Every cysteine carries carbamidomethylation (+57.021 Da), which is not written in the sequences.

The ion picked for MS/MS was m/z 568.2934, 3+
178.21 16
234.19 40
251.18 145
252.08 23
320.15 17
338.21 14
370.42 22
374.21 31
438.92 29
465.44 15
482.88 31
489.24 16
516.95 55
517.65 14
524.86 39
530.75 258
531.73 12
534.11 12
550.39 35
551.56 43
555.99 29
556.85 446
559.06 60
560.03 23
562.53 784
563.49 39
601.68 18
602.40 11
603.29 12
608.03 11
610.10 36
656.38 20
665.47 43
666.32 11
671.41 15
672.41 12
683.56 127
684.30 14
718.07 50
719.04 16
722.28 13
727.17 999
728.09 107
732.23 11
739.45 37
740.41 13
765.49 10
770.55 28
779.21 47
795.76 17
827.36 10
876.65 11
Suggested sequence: LHSFGEGVHHLDNLK
Reliability: almost certain, 99%
Modified residues: none | Molecular formula: C76H115N23O22 | Error: -0.2 ppm | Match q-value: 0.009 | Neutral mass: 1701.858 Da
Peak annotations: 374.21 y3 | 739.45 y6 | 370.42 y6 2+ | 438.92 y7 2+ | 516.95 y9 2+ | 610.10 y11 2+ | 683.56 y12 2+ | 727.17 y13 2+ | 530.75 y14 3+ | 251.18 b2 | 482.88 b9 2+ | 551.56 b10 2+ | 665.47 b12 2+ | 779.21 b14 2+ | 656.38 b12-H2O 2+ | 562.53 parent-H2O 3+ | 740.41 y6 iso1

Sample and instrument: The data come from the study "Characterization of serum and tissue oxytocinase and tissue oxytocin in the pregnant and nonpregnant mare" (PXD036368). The sample was prepared from Equus caballus. Digestion was done with trypsin. Spectra were acquired on Orbitrap Fusion. Fragment tolerance: 0.5 m/z.